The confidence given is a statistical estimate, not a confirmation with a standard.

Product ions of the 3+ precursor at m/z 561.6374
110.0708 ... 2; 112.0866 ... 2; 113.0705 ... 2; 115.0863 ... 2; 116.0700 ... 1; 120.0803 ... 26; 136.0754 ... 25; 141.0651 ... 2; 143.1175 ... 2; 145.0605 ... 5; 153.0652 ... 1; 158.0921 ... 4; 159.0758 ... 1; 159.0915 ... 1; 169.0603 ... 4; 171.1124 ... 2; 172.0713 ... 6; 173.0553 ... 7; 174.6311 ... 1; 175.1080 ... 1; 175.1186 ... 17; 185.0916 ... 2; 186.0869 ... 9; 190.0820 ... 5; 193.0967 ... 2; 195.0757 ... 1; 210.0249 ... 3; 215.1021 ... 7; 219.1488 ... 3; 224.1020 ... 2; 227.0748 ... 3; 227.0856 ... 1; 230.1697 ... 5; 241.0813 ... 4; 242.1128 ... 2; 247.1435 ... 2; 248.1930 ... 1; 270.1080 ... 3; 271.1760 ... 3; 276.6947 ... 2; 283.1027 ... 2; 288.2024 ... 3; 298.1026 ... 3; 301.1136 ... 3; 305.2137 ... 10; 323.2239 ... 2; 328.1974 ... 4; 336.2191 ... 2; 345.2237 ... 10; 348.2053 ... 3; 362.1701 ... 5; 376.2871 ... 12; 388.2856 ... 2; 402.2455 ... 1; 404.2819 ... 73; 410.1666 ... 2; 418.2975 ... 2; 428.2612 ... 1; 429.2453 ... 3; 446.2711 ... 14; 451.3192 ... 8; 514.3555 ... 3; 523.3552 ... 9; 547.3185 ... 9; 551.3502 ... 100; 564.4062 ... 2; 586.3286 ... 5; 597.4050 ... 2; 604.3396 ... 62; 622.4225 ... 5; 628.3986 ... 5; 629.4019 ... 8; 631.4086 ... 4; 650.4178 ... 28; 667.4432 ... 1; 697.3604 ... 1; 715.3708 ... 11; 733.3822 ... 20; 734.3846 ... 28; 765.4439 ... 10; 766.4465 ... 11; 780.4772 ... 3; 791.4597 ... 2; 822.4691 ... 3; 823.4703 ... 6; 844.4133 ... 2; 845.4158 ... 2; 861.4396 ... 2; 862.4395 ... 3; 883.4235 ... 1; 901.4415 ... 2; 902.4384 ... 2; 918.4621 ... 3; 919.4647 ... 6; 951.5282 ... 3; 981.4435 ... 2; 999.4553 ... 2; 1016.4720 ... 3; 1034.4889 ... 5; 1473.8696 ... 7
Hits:
#1 [+304.2071]-VFVDGQEGTTGLR (prob. 99%)
Elemental formula: C67[13C]7H120N18[15N]2O24 | Calculated monoisotopic mass: 1681.8960 Da | Precursor error: -3.3 ppm | Cleavages seen: 12 of 12 | Precursor neutral mass: 1681.890 Da
Peak labels:
| m/z | ion |
|---|---|
| 551.3502 | b2 |
| 404.2819 | b1 |
| 604.3396 | y6 |
| 650.4178 | b3 |
| 120.0803 | imm F |
| 733.3822 | y7 |
| 175.1186 | y1 |
| 446.2711 | y4 |
| 376.2871 | a1 |
| 715.3708 | y7-18 |
| 305.2137 | tag ion |
| 765.4439 | b4 |
| 345.2237 | y3 |
| 523.3552 | a2 |
| 547.3185 | y5 |
| 186.0869 | int(GQ) |
| 173.0553 | int(DG) |
| 215.1021 | int(VD) |
| 586.3286 | y6-18 |
| 145.0605 | int(DG-28) |
| 622.4225 | a3 |
| 362.1701 | int(FVD) |
| 158.0921 | y1-17 |
| 328.1974 | y3-17 |
| 219.1488 | int(FV-28) |
| 822.4691 | b5 |
| 429.2453 | y4-17 |
| 918.4621 | y9 |
| 271.1760 | y2-17 |
| 301.1136 | int(DGQ) |
| 288.2024 | y2 |
| 141.0651 | int(GT-18) |
| 901.4415 | y9-17 |
| 112.0866 | imm R-17 |
| 861.4396 | y8 |
| 143.1175 | int(GL-28) |
| 844.4133 | y8-17 |
| 247.1435 | int(FV) |
| 171.1124 | int(GL) |
| 159.0758 | int(GT) |
| 428.2612 | y4-18 |

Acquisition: Cleaved with trypsin. The spectra were recorded on Orbitrap Exploris 480. Where isotope peaks gave a fragment's charge, it was converted to its singly charged m/z.